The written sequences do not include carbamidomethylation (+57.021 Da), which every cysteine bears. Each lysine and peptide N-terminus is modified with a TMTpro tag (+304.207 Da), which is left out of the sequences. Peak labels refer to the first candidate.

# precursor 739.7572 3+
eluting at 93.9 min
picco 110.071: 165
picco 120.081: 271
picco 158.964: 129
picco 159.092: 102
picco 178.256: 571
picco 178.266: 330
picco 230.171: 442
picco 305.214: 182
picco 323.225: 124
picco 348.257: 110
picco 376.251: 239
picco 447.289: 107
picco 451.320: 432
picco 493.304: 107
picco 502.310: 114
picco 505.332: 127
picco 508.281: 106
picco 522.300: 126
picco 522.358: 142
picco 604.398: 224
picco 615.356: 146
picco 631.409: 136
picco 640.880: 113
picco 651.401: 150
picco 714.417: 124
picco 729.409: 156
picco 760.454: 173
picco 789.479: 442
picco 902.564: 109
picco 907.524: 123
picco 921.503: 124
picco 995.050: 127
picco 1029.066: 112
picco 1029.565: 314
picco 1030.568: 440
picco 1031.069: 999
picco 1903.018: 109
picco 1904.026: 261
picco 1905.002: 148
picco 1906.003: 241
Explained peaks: 451.320 (y1), 120.081 (Imm-F), 376.251 (b1), 305.214 (whole tag), 760.454 (b5), 729.409 (y9^2+), 651.401 (y3), 522.358 (y2), 631.409 (b4), 505.332 (y2-NH3), 921.503 (y13^2+), 907.524 (b6), 348.257 (a1), 447.289 (b2)
Candidate: AAALEFLNRFEEAK
Probability: 99%
Modified residues: only the fixed ones
Formula: C89[13C]14H163N21[15N]4O28
Calculated monoisotopic mass: 2216.2450 Da
Precursor mass error: +2.1 ppm
Share of listed intensity explained: 28%
Bond coverage: 8 of 13
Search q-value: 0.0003
Taxon: Mus musculus
Neutral mass: 2216.250 Da
Order not shown by the fragments: A3-L4, L7-E11

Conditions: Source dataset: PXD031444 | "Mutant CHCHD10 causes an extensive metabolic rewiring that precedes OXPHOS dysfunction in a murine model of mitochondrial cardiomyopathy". The biological material was derived from Mus musculus. Recorded for this sample: material: heart. Peptides were generated by digestion with trypsin. How were the spectra acquired? On Orbitrap Fusion Lumos, using HCD.